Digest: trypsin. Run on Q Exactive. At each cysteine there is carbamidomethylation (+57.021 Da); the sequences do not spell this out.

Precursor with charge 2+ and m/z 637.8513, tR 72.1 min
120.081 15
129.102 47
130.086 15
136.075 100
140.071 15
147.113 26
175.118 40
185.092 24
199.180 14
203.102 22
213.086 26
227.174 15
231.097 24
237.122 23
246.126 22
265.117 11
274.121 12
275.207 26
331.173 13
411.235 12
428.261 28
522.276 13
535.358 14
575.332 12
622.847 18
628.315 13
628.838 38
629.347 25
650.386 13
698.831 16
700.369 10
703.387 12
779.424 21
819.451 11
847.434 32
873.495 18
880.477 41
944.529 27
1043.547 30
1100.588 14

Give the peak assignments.
175.118 (y1) | 428.261 (y4) | 575.332 (y5) | 703.387 (y6) | 873.495 (y8) | 944.529 (y9) | 331.173 (b3) | 700.369 (b7) | 847.434 (b8) | 1043.547 (b10) | 522.276 (b10²⁺) | 1100.588 (b11) | 411.235 (y4-NH3) | 819.451 (a8) | 628.838 (precursor-H2O²⁺) | 629.347 (precursor-NH3²⁺) | 120.081 (Imm-F)

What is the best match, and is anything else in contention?
  SSRAGLQFPVGR [99%]
Probably co-isolated: ETYTEDFIKK/2 at m/z 637.32, with 147.113 (y1) | 231.097 (b2) | 275.207 (y2) | 535.358 (y4) | 650.386 (y5) | 779.424 (y6) | 880.477 (y7)